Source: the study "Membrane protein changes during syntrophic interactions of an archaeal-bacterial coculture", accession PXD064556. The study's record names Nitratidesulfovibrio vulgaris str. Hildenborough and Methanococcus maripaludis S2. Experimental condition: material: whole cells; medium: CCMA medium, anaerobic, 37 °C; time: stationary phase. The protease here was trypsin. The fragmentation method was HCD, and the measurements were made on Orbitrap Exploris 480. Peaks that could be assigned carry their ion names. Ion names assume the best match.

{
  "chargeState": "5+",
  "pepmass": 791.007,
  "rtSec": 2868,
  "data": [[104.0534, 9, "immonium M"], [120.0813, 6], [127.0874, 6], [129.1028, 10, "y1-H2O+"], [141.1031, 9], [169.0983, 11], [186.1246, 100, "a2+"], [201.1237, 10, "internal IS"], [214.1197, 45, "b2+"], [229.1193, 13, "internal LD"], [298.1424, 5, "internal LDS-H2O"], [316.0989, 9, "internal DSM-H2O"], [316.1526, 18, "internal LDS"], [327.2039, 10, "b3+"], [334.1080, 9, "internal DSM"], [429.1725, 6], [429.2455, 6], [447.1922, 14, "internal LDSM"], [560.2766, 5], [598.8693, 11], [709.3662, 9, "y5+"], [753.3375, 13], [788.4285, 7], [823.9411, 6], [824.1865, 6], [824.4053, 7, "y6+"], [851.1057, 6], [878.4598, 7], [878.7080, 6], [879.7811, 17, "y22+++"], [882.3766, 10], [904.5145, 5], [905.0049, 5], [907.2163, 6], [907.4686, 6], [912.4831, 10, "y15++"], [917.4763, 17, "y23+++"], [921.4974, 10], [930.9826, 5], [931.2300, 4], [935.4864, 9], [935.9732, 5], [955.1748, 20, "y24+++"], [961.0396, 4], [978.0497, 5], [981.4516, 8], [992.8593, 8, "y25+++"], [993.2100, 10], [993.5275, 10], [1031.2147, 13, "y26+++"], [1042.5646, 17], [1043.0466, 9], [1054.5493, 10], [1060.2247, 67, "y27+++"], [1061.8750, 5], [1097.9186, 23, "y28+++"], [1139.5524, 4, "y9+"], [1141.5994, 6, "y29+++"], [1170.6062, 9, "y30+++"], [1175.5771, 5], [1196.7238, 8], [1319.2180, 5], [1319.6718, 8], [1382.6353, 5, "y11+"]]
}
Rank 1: NVLDSMISDILISQEAERLKITVQDSEVDNEYRK (strong)
Modified residues: none
Molecular formula: C168H280N46O61S
Calculated monoisotopic mass: 3949.9943 Da
Backbone bonds with an ion: 16 of 33
Residues whose order the peaks leave open: N1-V2, S13-L19, K20-V23, Q24-D25, S26-V28, N30-K34